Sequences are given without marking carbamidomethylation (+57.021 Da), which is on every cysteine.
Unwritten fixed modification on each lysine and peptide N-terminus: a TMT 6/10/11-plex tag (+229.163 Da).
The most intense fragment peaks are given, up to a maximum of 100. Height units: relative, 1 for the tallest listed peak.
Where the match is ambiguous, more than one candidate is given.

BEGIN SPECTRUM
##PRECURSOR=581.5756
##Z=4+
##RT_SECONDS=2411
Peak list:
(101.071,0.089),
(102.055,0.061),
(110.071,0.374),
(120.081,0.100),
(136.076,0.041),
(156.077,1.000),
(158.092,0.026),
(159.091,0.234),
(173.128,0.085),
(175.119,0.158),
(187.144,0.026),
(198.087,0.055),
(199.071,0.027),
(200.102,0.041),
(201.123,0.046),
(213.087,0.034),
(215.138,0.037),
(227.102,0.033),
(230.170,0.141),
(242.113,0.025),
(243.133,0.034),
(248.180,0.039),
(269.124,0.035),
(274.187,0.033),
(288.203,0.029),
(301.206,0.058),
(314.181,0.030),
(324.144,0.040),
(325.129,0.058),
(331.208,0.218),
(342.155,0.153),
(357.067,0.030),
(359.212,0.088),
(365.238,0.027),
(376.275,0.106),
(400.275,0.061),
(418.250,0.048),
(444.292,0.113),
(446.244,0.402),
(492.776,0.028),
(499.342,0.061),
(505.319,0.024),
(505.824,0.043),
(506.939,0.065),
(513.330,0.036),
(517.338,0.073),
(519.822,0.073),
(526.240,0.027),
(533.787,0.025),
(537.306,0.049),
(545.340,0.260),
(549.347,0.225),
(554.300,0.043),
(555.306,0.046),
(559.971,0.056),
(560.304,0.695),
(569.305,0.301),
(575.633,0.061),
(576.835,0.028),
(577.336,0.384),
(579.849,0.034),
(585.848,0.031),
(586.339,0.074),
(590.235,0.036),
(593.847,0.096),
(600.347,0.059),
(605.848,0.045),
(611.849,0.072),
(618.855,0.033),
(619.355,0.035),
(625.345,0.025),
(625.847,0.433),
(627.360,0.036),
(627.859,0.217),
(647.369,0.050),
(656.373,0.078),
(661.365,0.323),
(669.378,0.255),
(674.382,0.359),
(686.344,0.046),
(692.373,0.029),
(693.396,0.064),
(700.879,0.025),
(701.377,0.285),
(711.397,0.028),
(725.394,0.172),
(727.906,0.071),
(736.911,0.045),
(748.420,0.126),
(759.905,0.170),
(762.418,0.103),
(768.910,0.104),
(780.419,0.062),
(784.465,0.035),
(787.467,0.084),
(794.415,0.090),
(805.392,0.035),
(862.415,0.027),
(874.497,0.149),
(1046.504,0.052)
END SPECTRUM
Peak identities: 175.119 [y1 +R], 274.187 [y2 +V], 331.208 [y3 +G], 444.292 [y4 +L], 545.340 [y5 +T], 674.382 [y6 +E], 787.467 [y7 +L], 874.497 [y8 +S], 593.847 [y11++ +LAQ], 533.787 [b7++], 569.305 [b8++ +A], 625.847 [b9++ +L], 661.365 [b10++ +A], 725.394 [b11++ +Q], 768.910 [b12++ +S], 158.092 [y1-NH3], 314.181 [y3-NH3], 656.373 [y6-H2O], 492.776 [y9-H2O++], 560.304 [b8-H2O++], 759.905 [b12-H2O++], 101.071 [immonium Q], 102.055 [immonium E], 110.071 [immonium H], 230.170 [tag ion]
Ranked matches: {"M(ox)HERPIGALAQSLETLGVR": "confident, 99%"}
Formula: C97[13C]4H172N29[15N]O30S | Calculated mass: 2322.2681 Da | Precursor mass error: +2.2 ppm | Matched intensity: 41% | Bond coverage: 12 of 18 | Source protein: 3-phosphoshikimate 1-carboxyvinyltransferase (aroA, A0ABX6NGV2) | Residues: 121-139 | Precursor neutral mass: 2322.273 Da | Stretches of unproven order: M1-G7

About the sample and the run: Source organism: Oceanidesulfovibrio marinus. Proteins were digested with trypsin. MS/MS on Q Exactive Plus, fragmentation by HCD.